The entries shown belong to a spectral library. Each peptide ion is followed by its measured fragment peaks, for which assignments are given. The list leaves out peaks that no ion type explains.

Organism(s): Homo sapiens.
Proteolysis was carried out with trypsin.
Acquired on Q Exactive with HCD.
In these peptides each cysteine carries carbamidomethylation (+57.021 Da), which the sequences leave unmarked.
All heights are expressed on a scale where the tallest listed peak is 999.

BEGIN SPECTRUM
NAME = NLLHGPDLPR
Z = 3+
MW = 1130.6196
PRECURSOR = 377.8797
86.097 -> I=999 [imm L/I],
87.056 -> I=158 [a1],
88.040 -> I=59 [imm D],
110.071 -> I=538 [imm H],
136.589 -> I=79 [y2++],
158.092 -> I=58 [y1-NH3],
167.092 -> I=32 [int. HG-CO],
175.119 -> I=404 [y1],
183.149 -> I=67 [int. LP-CO],
195.087 -> I=112 [int. HG],
200.139 -> I=251 [a2],
211.143 -> I=36 [int. LP],
223.155 -> I=57 [int. LH-CO],
228.133 -> I=29 [b2],
251.150 -> I=226 [int. LH],
254.160 -> I=31 [y2-H2O],
255.144 -> I=150 [y2-NH3],
270.108 -> I=36 [int. GPD],
272.171 -> I=699 [y2],
308.168 -> I=45 [b6-NH3++],
385.254 -> I=297 [y3],
396.211 -> I=212 [y7++],
407.166 -> I=131 [int. HGPD],
500.283 -> I=79 [y4],
597.336 -> I=122 [y5],
654.361 -> I=351 [y6],
791.414 -> I=32 [y7]
END SPECTRUM
ID confidence: 0.99

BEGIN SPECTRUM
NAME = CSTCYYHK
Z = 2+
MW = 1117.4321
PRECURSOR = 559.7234
84.081 -> I=428 [imm K-NH3],
110.072 -> I=999 [imm H],
129.102 -> I=365 [y1-H2O],
130.086 -> I=199 [y1-NH3],
133.043 -> I=794 [a1],
136.075 -> I=460 [imm Y],
147.113 -> I=227 [y1],
220.075 -> I=319 [a2],
230.060 -> I=50 [b2-H2O],
248.069 -> I=116 [b2],
262.084 -> I=38 [int. TC],
266.162 -> I=231 [y2-H2O],
273.134 -> I=39 [int. YH-CO],
284.171 -> I=359 [y2],
301.129 -> I=154 [int. YH],
324.099 -> I=107 [int. CY],
331.108 -> I=94 [b3-H2O],
349.115 -> I=44 [b3],
425.148 -> I=45 [int. TCY],
447.234 -> I=89 [y3],
464.191 -> I=44 [int. YYH],
610.301 -> I=114 [y4],
770.329 -> I=98 [y5],
871.374 -> I=39 [y6]
END SPECTRUM
ID confidence: 0.99

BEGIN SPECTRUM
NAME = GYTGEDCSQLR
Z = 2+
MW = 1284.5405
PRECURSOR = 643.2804
102.055 -> I=137 [imm E],
133.043 -> I=73 [imm C(cam)],
136.075 -> I=669 [imm Y],
175.119 -> I=432 [y1],
193.097 -> I=999 [a2],
221.092 -> I=314 [b2],
288.203 -> I=114 [y2],
322.140 -> I=86 [b3],
416.260 -> I=71 [y3],
503.293 -> I=212 [y4],
663.328 -> I=384 [y5],
778.353 -> I=427 [y6],
907.393 -> I=152 [y7],
964.415 -> I=407 [y8],
1065.464 -> I=216 [y9]
END SPECTRUM
ID confidence: 0.99